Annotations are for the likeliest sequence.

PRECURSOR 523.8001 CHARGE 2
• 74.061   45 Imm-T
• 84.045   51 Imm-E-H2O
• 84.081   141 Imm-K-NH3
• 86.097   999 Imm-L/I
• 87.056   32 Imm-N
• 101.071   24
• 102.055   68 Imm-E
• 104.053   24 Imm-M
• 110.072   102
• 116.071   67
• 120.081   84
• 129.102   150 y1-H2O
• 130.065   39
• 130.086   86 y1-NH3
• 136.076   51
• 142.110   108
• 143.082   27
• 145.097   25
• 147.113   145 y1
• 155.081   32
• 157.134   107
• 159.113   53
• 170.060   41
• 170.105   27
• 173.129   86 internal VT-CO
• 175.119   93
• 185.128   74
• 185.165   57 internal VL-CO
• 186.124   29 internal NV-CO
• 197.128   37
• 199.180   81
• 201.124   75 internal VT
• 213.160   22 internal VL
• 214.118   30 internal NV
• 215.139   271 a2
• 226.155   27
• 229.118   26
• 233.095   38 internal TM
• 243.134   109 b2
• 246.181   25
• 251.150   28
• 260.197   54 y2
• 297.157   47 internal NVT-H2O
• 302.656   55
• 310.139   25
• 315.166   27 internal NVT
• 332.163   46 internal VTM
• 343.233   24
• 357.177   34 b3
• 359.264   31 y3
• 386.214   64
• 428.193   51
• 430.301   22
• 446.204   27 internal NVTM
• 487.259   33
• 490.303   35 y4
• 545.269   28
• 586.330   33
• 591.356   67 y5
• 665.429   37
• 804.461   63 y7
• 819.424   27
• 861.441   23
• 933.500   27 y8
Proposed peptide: LENVTMVLK [0.99]
PTMs: none
Calculated monoisotopic mass: 1045.5842 Da
Precursor error: +1.4 ppm
Bond coverage: 8 of 8
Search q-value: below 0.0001
Protein: Filamin (EmuJ_000859700, A0A068YFL8)
Residues: 76-84
Taxon: Echinococcus multilocularis
Precursor neutral mass: 1045.586 Da
Order not fixed by the main ion series: none

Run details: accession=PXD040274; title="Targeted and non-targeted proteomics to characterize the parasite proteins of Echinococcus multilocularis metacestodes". In terms of species, the sample is from Echinococcus multilocularis. Sample details: material: metacestode vesicle tissue; method: nanoLC C18, Q Exactive, data-dependent label-free. Digestion was done with trypsin. Acquired with HCD fragmentation.